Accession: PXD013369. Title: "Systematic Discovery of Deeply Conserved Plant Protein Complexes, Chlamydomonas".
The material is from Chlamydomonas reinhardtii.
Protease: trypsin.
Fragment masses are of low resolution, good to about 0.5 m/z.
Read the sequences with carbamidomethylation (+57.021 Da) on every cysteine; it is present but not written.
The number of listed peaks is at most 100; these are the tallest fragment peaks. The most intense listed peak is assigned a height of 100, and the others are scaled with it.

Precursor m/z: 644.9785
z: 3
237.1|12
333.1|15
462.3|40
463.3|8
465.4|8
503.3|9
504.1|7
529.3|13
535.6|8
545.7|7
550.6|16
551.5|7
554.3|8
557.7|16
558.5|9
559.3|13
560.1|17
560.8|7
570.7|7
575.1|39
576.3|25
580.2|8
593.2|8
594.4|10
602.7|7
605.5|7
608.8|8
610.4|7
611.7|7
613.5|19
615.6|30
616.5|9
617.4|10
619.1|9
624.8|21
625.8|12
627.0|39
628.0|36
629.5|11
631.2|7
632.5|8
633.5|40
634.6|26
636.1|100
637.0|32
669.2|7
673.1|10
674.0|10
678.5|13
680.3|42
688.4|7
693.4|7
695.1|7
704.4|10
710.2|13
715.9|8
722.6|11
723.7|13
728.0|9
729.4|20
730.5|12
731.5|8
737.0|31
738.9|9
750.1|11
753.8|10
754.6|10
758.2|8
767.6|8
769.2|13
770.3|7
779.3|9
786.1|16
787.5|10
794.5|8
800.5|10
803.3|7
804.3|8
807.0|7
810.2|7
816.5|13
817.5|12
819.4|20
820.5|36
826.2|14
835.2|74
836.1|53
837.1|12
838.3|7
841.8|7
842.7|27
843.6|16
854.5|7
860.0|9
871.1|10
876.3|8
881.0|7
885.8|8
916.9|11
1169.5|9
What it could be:
1) TYGADKFAFLDELEASR: 99%
Mods: none
Chemical formula: C87H129N21O29
Precursor mass error: -6.6 ppm
Explained intensity: 29%
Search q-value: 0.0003
Protein match: Uncharacterized protein (CHLRE_13g568150v5, A0A2K3CZF7)
Position in protein: 376-392
Observed mass: 1931.914 Da
Order taken from the database: T1-Y2, G3-K6, F7-A8, F9-L10, A15-R17
Peak identities: a_2 (237.1) | y_3 (333.1) | y_4 (462.3) | y_4 M+1 (463.3) | b_10^2+ (557.7) | y_5 (575.1) | b_11^2+ (615.6) | b_6 (636.1) | b_6 M+1 (637.0) | b_12^2+ (680.3) | y_6 or y_12-H2O^2+ (704.4) | y_7 (819.4) | y_15^2+ (835.2) | b_8 (854.5)